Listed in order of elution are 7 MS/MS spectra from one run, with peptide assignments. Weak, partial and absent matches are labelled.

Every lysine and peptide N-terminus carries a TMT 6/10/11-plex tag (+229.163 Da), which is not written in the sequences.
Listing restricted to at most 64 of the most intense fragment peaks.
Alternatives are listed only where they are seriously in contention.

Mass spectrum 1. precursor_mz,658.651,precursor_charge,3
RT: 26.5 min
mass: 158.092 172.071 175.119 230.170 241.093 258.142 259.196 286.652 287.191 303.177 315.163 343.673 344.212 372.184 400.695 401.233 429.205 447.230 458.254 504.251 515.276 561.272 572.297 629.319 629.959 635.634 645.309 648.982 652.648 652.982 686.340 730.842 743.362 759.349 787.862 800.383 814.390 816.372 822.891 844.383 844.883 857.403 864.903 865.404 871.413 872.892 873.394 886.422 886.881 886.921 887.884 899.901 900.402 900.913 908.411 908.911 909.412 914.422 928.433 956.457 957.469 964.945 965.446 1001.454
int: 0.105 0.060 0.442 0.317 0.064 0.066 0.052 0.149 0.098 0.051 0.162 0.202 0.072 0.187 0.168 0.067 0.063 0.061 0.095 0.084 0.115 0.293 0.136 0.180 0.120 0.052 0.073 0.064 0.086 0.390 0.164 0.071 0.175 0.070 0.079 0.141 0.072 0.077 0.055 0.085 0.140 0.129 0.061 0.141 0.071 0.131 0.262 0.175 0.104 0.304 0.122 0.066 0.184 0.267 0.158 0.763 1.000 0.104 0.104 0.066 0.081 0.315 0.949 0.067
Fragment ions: 175.119 = y1+; 303.177 = y2+; 344.212 = b1+; 401.233 = b2+; 515.276 = b3+; 572.297 = b4+; 686.340 = b5+; 158.092 = y1-NH3+; 343.673 = y6-NH3++; 800.383 = y7-NH3+; 400.695 = y7-NH3++; 652.648 = precursor-H2O+++; 652.982 = precursor-NH3+++; 230.170 = tag ion
Sequence: NGNGNAADDVNDLATQR
Estimated confidence: 0.80
Alternative assignments: none found
Observed mass: 1972.931 Da

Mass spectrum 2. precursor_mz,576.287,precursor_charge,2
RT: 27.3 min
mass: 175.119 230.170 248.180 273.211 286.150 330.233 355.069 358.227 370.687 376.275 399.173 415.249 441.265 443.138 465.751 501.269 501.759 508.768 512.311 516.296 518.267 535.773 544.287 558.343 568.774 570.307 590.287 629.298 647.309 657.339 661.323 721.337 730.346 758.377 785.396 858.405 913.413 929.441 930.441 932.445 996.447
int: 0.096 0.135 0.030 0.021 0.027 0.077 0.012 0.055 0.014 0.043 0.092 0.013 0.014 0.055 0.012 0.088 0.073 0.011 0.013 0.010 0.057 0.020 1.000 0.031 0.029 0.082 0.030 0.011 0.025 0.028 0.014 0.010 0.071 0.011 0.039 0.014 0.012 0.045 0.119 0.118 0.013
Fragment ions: 175.119 = y1+; 518.267 = y4+; 647.309 = y5+; 358.227 = b1+; 721.337 = b4+; 286.150 = y2-NH3+; 629.298 = y5-H2O+; 730.346 = y6-CH4SO+; 441.265 = b2-CH4SO+; 570.307 = b3-CH4SO+; 657.339 = b4-CH4SO+; 785.396 = b5-CH4SO+; 330.233 = a1+; 544.287 = precursor-CH4SO++; 230.170 = tag ion
Sequence: QM(+15.99)ESQQR
Estimated confidence: 0.90
Alternative assignments: none found
Observed mass: 1150.559 Da

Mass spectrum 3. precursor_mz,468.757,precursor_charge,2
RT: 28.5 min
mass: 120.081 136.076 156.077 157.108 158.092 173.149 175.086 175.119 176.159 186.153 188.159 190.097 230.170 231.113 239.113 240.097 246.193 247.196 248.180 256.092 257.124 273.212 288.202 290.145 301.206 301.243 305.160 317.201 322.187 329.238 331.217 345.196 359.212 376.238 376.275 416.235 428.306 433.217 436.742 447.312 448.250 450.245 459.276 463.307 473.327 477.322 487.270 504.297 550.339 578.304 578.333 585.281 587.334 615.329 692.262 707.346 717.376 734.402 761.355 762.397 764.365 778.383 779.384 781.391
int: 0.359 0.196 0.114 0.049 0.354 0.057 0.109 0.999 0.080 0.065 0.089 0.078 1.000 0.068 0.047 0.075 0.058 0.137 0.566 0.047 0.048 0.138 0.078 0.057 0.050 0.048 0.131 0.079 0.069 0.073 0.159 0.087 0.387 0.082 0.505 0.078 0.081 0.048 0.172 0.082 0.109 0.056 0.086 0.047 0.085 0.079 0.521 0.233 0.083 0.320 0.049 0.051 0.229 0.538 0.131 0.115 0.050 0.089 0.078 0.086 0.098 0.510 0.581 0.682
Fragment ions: 175.119 = y1+; 322.187 = y2+; 450.245 = y4+; 345.196 = b1+; 416.235 = b2+; 487.270 = b3+; 615.329 = b5+; 762.397 = b6+; 157.108 = y1-H2O+; 158.092 = y1-NH3+; 305.160 = y2-NH3+; 433.217 = y4-NH3+; 317.201 = a1+; 459.276 = a3+; 587.334 = a5+; 734.402 = a6+; 120.081 = imm(F); 230.170 = tag ion
Sequence: DAAGAFR
Estimated confidence: 0.50
Alternative assignments: none found
Observed mass: 935.499 Da

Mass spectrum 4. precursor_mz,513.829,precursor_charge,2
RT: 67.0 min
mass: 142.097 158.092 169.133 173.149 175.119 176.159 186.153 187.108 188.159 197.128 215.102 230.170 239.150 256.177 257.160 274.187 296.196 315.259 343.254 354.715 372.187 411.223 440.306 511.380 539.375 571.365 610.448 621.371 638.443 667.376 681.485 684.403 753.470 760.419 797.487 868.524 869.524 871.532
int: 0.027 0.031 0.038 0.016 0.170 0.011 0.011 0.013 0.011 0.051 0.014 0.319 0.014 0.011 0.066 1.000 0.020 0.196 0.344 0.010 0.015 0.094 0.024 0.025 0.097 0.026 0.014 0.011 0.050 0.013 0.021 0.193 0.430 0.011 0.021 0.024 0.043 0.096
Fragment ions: 175.119 = y1+; 274.187 = y2+; 684.403 = y6+; 343.254 = b1+; 440.306 = b2+; 539.375 = b3+; 638.443 = b4+; 753.470 = b5+; 158.092 = y1-NH3+; 256.177 = y2-H2O+; 257.160 = y2-NH3+; 372.187 = y3-NH3+; 667.376 = y6-NH3+; 315.259 = a1+; 511.380 = a3+; 610.448 = a4+; 169.133 = int PV-CO; 187.108 = int VD-CO; 197.128 = int PV; 215.102 = int VD; 296.196 = int PVV; 411.223 = int PVVD; 230.170 = tag ion
Sequence: LPVVDVR
Estimated confidence: 0.85
Alternative assignments: none found
Observed mass: 1025.643 Da

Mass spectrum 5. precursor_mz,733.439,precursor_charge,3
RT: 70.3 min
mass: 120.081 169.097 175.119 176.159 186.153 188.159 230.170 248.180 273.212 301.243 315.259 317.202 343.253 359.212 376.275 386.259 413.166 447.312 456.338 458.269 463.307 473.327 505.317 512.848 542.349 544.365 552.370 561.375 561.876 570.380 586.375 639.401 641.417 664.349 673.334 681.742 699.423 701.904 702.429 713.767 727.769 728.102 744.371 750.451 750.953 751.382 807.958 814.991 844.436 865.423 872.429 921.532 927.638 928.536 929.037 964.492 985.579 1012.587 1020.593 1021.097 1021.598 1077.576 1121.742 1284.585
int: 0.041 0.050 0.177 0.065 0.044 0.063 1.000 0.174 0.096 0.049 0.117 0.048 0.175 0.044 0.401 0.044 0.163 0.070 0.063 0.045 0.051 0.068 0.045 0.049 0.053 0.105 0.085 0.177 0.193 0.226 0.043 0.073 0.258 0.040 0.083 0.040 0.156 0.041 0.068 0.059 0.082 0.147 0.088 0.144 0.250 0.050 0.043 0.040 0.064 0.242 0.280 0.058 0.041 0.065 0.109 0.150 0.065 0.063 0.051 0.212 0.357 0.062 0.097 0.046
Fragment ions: 376.275 = y1+; 473.327 = y2+; 570.380 = y3+; 927.638 = y4+; 512.848 = y5++; 1121.742 = y6+; 561.375 = y6++; 359.212 = b1+; 664.349 = b4+; 751.382 = b5+; 865.423 = b6+; 964.492 = b7+; 1077.576 = b8+; 552.370 = y3-H2O+; 727.769 = precursor-NH3+++; 120.081 = imm(F); 230.170 = tag ion; 561.876 = y6++ 13C; 728.102 = precursor-NH3+++ 13C
Sequence: ETFGSNVIPPKPPK
Estimated confidence: 0.99
Alternative assignments: none found
Observed mass: 2197.295 Da

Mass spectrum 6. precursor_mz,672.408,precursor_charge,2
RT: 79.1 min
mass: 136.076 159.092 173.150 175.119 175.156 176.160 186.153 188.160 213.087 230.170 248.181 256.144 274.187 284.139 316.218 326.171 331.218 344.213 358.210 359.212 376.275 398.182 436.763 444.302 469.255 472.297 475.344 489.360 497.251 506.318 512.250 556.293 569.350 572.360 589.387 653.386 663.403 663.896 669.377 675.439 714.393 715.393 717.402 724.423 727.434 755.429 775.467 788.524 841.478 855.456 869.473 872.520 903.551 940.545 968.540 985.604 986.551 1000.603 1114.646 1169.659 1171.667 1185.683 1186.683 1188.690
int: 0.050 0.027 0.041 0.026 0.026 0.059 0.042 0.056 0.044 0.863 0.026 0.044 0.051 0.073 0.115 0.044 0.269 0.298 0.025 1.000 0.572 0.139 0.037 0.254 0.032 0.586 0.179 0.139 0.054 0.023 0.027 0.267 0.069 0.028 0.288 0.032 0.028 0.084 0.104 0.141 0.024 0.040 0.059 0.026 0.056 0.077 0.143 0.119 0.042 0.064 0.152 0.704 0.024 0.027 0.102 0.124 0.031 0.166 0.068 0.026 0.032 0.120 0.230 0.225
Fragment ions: 376.275 = y1+; 475.344 = y2+; 589.387 = y3+; 775.467 = y4+; 872.520 = y5+; 436.763 = y5++; 985.604 = y6+; 359.212 = b1+; 472.297 = b2+; 569.350 = b3+; 755.429 = b4+; 869.473 = b5+; 968.540 = b6+; 572.360 = y3-NH3+; 331.218 = a1+; 444.302 = a2+; 727.434 = a4+; 841.478 = a5+; 940.545 = a6+; 663.403 = precursor-H2O++; 663.896 = precursor-NH3++; 256.144 = int PW-CO; 284.139 = int PW; 398.182 = int PWN; 497.251 = int PWNV; 159.092 = imm(W); 230.170 = tag ion
Sequence: ELPWNVK
Estimated confidence: 0.85
Alternative assignments: none found
Observed mass: 1342.801 Da

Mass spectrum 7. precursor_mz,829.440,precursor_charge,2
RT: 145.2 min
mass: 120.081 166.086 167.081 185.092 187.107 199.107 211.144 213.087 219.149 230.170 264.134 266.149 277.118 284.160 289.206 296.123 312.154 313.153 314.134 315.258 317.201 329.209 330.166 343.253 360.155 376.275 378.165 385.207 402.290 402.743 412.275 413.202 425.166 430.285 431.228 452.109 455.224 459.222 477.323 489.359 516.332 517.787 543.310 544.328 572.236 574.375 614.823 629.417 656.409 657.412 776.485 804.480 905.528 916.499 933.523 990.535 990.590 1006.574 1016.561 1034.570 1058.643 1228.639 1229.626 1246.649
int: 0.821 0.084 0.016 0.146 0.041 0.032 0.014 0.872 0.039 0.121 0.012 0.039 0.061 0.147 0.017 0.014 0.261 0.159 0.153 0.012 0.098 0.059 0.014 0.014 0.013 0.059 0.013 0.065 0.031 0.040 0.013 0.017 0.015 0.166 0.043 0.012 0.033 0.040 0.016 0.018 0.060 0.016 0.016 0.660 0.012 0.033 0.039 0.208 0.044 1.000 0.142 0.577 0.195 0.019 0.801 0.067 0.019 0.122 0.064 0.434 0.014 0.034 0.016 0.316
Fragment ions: 166.086 = y1+; 313.153 = y2+; 317.201 = b1+; 430.285 = b2+; 544.328 = b3+; 657.412 = b4+; 804.480 = b5+; 933.523 = b6+; 1034.570 = b7+; 1246.649 = b9+; 412.275 = b2-H2O+; 916.499 = b6-NH3+; 1016.561 = b7-H2O+; 1228.639 = b9-H2O+; 1229.626 = b9-NH3+; 289.206 = a1+; 402.290 = a2+; 516.332 = a3+; 629.417 = a4+; 776.485 = a5+; 905.528 = a6+; 1006.574 = a7+; 185.092 = int PD-CO; 199.107 = int TP; 213.087 = int PD; 277.118 = int FE; 296.123 = int TPD-H2O; 312.154 = int PDV; 314.134 = int TPD; 360.155 = int FET-H2O; 378.165 = int FET; 413.202 = int TPDV; 459.222 = int PDVF; 120.081 = imm(F); 230.170 = tag ion
Sequence: SLNLFETPDVFF
Estimated confidence: 0.98
Alternative assignments: none found
Observed mass: 1656.865 Da

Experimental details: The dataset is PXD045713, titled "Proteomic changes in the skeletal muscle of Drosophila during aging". The sample originates from Drosophila melanogaster. Proteolysis: trypsin. MS instrument: Orbitrap Fusion | fragmentation: HCD.